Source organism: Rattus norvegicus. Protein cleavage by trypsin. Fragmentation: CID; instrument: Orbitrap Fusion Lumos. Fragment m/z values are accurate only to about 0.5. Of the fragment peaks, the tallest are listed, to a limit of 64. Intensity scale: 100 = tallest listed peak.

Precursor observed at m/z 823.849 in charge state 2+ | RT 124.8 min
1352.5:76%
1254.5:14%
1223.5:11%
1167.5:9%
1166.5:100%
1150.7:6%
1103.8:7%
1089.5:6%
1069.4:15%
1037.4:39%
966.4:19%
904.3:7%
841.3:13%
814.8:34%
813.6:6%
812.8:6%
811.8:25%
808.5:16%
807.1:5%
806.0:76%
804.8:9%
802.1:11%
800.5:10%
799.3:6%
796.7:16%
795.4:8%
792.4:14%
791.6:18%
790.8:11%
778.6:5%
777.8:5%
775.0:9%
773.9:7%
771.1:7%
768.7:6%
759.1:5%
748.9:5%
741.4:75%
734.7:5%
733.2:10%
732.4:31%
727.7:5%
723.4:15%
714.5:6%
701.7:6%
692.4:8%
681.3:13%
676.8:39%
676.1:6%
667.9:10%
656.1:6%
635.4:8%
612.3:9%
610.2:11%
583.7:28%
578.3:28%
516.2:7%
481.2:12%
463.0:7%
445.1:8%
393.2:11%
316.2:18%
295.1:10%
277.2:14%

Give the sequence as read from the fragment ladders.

From precursor m/z 823.849 and charge 2+, the neutral mass comes to 1645.683 Da.

Stepping through the y ions from the C-terminus, beginning from water plus a proton (19.018):
y2 295.1: +276.1 = maybe E + F, or E + M(+15.99), or L/I + Y; order not shown
y 481.2: +186.1 = maybe W, or A + D, or E + G, or S + V; order not shown
y 610.2: +129.0 = E
y 681.3: +71.1 = A
y 841.3: +160.0 = C(+57.02)
y 1069.4: +228.1 = maybe D + L/I, or E + V, or M + P, or N + N; order not shown
y 1254.5: +185.1 = maybe A + N, or G + Q; order not shown
Taking the last y ion from MH+ leaves 392.2 = Y with the terminal +229.16

Starting from a proton (1.007), the b series reads from the N-terminus:
b1 393.2: +392.2 = Y with the terminal +229.16
b3 578.3: +185.1 = maybe A + N, or G + Q; order not shown
b4 635.4: +57.1 = G
b5 692.4: +57.0 = G
b7 966.4: +274.0 = maybe C(+57.02) + N, or H + H; order not shown
b8 1037.4: +71.0 = A
b9 1166.5: +129.1 = E
b10 1223.5: +57.0 = G
b11 1352.5: +129.0 = E
From the last b ion to the whole peptide (MH+ - H2O): 276.2 = maybe E + F, or E + M(+15.99), or L/I + Y; order not shown

b 692.4 plus y 841.3 differs from the neutral mass plus two protons by 114.0 = N

Sequence with mass gaps: [+229.1629]-Y<185.1>GGNC[+57.0215]AEGE<276.1>.

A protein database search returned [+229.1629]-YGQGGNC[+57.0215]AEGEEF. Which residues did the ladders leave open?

Gap 185.1 -> GQ (185.080)
Gap 276.1 -> EF (276.111)
Its calculated mass is 1645.688 Da, and the precursor gives 1645.683.

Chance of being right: 0.99
Fragment ions: 277.2 is y2-H2O+, 295.1 is y2+, 393.2 is b1+, 481.2 is y4+, 578.3 is b3+, 610.2 is y5+, 635.4 is b4+, 681.3 is y6+, 692.4 is b5+, 814.8 is parent-H2O++, 841.3 is y7+, 966.4 is b7+, 1037.4 is b8+, 1069.4 is y10+, 1166.5 is b9+, 1167.5 is b9+ 13C, 1223.5 is b10+, 1254.5 is y12+, 1352.5 is b11+